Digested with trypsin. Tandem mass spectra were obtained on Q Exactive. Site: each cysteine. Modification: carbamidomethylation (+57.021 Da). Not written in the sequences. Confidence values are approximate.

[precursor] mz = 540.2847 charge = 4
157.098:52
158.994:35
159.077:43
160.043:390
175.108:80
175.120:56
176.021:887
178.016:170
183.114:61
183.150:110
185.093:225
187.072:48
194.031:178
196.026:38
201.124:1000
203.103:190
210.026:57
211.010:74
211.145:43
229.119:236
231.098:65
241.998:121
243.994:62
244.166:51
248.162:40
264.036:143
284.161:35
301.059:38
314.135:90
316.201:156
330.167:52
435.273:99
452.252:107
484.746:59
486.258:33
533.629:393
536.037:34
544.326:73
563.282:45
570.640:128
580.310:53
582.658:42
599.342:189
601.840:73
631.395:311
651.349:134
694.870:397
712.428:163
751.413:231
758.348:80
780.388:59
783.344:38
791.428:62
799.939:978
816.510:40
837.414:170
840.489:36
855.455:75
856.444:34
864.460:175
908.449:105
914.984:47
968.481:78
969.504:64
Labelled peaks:
m/z 175.120: y1 +R
m/z 435.273: y3 +FL
m/z 631.395: y5 +PV
m/z 316.201: y5(2+)
m/z 816.510: y7 +GK
m/z 544.326: y9(2+) +RD
m/z 601.840: y10(2+) +D
m/z 694.870: y12(2+) +GE
m/z 751.413: y13(2+) +L
m/z 799.939: y14(2+) +P
m/z 533.629: y14(3+)
m/z 864.460: y15(2+) +E
m/z 914.984: y16(2+) +T
m/z 229.119: b2 +DL
m/z 330.167: b3 +T
m/z 791.428: y14-17(2+)
m/z 855.455: y15-18(2+)
m/z 201.124: a2
m/z 159.077: int. GE-28
m/z 175.108: int. TT-28
m/z 183.150: int. PL-28
m/z 185.093: int. TT-18
m/z 187.072: int. GE
m/z 203.103: int. TT
m/z 211.145: int. PL
m/z 231.098: int. TE
Ranking:
1. DLTTEPLGEDRDGKPVFLR	confident, 99%
Elemental formula: C94H152N26O32
Theoretical neutral mass: 2157.1066 Da
Cleavages seen: 12 of 18
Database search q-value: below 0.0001
Stretches of unproven order: D1-L2, G8-E9, R11-D12, G13-K14, P15-V16, F17-L18